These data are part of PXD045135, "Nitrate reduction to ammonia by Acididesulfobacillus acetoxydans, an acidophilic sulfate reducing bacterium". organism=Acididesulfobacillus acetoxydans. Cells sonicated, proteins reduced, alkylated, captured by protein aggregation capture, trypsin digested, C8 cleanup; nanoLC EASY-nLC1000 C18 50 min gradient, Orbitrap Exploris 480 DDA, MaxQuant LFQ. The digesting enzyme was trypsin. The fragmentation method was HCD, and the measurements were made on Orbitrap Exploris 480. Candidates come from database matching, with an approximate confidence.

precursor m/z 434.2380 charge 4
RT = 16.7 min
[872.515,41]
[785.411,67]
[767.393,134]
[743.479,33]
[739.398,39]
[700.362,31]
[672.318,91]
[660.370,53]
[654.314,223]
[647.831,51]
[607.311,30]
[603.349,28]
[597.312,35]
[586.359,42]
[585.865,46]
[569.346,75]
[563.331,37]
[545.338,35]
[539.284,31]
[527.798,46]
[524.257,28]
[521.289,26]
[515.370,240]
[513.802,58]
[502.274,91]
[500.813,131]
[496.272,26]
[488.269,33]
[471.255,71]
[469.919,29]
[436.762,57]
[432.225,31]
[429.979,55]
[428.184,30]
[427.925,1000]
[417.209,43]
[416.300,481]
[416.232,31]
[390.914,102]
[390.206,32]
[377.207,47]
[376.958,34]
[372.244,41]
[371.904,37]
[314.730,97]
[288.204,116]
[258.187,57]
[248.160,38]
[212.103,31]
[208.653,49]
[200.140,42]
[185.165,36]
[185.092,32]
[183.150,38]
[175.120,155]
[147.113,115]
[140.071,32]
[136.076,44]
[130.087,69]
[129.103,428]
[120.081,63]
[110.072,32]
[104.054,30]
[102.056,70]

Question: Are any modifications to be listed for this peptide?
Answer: No, none.

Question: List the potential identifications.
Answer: QTPLTKEEFDEIKR
Estimated confidence: 90%

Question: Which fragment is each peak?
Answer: [(102.056, "Imm-E"), (120.081, "Imm-F"), (175.120, "y1+"), (200.140, "y3-NH3++"), (208.653, "y3++"), (212.103, "b2-H2O+"), (376.958, "y12++++"), (377.207, "y12++++ isotope"), (416.300, "y3+"), (429.979, "precursor-NH3++++"), (432.225, "y10+++"), (469.919, "y11+++"), (502.274, "y12+++"), (524.257, "y8-H2O++"), (545.338, "y4+"), (597.312, "y9++"), (647.831, "y10++"), (660.370, "y5+")]